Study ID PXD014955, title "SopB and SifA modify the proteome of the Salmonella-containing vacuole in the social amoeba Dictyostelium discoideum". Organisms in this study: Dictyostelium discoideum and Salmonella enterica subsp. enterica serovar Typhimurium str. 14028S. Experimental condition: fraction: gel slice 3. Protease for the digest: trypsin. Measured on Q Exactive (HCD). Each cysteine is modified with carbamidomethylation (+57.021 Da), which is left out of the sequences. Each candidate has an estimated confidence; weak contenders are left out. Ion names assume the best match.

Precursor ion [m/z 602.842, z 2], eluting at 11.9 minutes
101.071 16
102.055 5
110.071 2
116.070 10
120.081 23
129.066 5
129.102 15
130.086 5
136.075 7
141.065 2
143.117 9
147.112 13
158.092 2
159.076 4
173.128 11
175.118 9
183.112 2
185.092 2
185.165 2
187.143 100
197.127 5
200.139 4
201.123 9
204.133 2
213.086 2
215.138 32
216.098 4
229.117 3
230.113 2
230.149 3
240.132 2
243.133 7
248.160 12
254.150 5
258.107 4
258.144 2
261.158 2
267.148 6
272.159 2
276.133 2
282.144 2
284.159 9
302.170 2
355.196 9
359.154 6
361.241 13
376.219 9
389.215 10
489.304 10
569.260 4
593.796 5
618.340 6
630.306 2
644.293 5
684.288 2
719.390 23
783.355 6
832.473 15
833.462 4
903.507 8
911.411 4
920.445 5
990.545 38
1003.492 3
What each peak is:
Imm-Q	101.071
Imm-E	102.055
y1-H2O	129.102
y1-NH3	130.086
internal-SA-H2O	141.065
y1	147.112
internal-SA	159.076
internal-LS-CO	173.128
internal-LS-H2O	183.112
a2	187.143
b2-H2O	197.127
internal-LS	201.123
b2	215.138
internal-EQ-CO	230.113
y2-H2O	230.149
y2	248.160
internal-LSA-H2O	254.150
internal-EQ	258.107
internal-LSA	272.159
b3-H2O	284.159
b3	302.170
b4-H2O	355.196
internal-TEQ	359.154
y3	361.241
y4	489.304
y5	618.340
y6	719.390
y7	832.473
y8	903.507
y9	990.545
Top hit: TLSAITEQITK - 99%
PTMs: none
Theoretical neutral mass: 1203.6711 Da
Intensity explained: 69%
Protein: Conditioned medium factor receptor 1 (cmfB, Q9U641)
Residues: 9-19
Protein's organism: Dictyostelium discoideum
Neutral mass: 1203.669 Da
Stretches of unproven order: T1-L2